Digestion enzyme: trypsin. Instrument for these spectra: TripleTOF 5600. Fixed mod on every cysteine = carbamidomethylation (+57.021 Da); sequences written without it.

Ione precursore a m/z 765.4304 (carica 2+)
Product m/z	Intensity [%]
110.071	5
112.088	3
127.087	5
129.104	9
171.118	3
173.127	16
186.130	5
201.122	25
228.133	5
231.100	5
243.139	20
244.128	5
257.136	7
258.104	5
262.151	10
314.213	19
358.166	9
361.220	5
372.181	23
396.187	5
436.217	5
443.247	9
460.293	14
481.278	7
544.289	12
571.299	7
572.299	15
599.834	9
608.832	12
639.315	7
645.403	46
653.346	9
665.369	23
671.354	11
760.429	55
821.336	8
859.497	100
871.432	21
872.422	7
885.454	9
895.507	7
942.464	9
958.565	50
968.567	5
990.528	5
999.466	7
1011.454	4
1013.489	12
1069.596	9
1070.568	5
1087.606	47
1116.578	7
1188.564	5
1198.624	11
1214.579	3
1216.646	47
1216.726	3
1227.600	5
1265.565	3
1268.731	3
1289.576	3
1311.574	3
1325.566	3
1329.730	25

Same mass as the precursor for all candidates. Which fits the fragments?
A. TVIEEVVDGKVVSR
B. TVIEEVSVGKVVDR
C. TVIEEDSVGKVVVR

TVIEEVVDGKVVSR, listed as A.

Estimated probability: 0.99
Marked peaks:
* 262.151 = y2
* 361.220 = y3
* 460.293 = y4
* 645.403 = y6
* 760.429 = y7
* 859.497 = y8
* 958.565 = y9
* 1087.606 = y10
* 1216.646 = y11
* 608.832 = y11++
* 1329.730 = y12
* 665.369 = y12++
* 201.122 = b2
* 314.213 = b3
* 443.247 = b4
* 572.299 = b5
* 671.354 = b6
* 885.454 = b8
* 942.464 = b9
* 1070.568 = b10
* 1069.596 = y10-H2O
* 1198.624 = y11-H2O
* 599.834 = y11-H2O++
* 653.346 = b6-H2O
* 173.127 = a2
* 112.088 = immonium R-NH3